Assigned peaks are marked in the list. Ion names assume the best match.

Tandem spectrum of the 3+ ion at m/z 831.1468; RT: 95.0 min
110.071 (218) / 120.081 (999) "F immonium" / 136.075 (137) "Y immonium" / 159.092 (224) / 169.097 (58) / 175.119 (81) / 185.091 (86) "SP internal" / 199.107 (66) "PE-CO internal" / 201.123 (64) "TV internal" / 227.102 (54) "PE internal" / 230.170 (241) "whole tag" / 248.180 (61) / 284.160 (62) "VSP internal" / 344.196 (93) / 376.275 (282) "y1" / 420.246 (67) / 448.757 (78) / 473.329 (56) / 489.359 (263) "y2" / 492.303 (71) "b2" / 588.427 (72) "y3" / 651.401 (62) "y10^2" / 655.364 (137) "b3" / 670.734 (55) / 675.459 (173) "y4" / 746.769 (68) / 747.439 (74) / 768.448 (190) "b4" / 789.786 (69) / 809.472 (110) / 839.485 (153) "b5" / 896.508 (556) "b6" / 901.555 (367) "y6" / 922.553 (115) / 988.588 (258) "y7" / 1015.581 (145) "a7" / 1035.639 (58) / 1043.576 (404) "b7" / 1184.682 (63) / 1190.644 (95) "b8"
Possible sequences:
1) (+229.16)-VYYIAGFFLTVSPESVLK(+229.16), 0.99
Modifications: a TMT 6/10/11-plex tag on the N-terminus and a TMT 6/10/11-plex tag on K18
Formula: C116[13C]8H189N21[15N]2O30
Calculated mass: 2490.4180 Da
Intensity explained: 76%
Bonds covered: 13 of 17
Protein: Adenosine kinase (Adk, P55264)
Protein's organism: Mus musculus
Order not fixed by the main ion series: V1-Y2, L9-V11, P13-E14

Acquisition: Source organism: Mus musculus. Sample details: strain: C57BL/6N; sex: male and female mixed in TMT set. The digest was prepared with trypsin. How were the spectra acquired? On Orbitrap Exploris 240, using HCD.